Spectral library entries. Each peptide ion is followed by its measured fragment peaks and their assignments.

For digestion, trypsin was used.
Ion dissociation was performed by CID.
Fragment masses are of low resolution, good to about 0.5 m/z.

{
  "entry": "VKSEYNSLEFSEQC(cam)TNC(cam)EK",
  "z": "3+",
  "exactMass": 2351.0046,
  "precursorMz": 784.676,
  "peaks": [[338.11, 15], [436.09, 18, "y3"], [470.27, 17], [534.20, 100], [535.14, 37], [536.14, 16], [549.98, 40, "y4"], [634.18, 22], [639.93, 20], [642.74, 29, "b11++ or y10-H2O++"], [648.10, 39], [649.24, 21], [651.32, 91, "y10++ or y5"], [652.08, 63], [653.00, 17], [668.58, 15], [698.38, 26], [707.26, 37, "b12++"], [708.12, 15], [716.53, 35, "y11++"], [721.84, 15], [736.09, 14], [748.01, 20], [748.72, 75], [749.68, 34], [752.83, 25], [753.85, 18], [757.91, 25], [762.60, 35], [766.35, 27], [767.14, 41], [767.98, 39], [769.04, 71], [771.05, 34, "b13++"], [771.95, 26], [772.90, 45, "y12++"], [775.65, 40], [811.04, 79, "y6"], [812.05, 38, "y6 isotope"], [813.05, 17], [851.33, 30, "b14++"], [852.31, 19], [901.78, 23, "b15++"], [902.89, 14], [921.05, 30, "b8 or y7-H2O"], [922.05, 26], [923.13, 19], [939.04, 40, "y7"], [940.06, 19, "y7 isotope"], [950.40, 15], [958.36, 24], [959.12, 28, "b16++"], [1018.02, 15], [1035.12, 25], [1035.93, 17], [1039.57, 24], [1050.17, 39, "b9"], [1051.19, 28, "b9 isotope"], [1069.01, 15], [1094.92, 17], [1103.51, 36, "b18++"], [1104.43, 32], [1155.17, 23, "y9"], [1205.19, 26]]
}
How sure: 0.99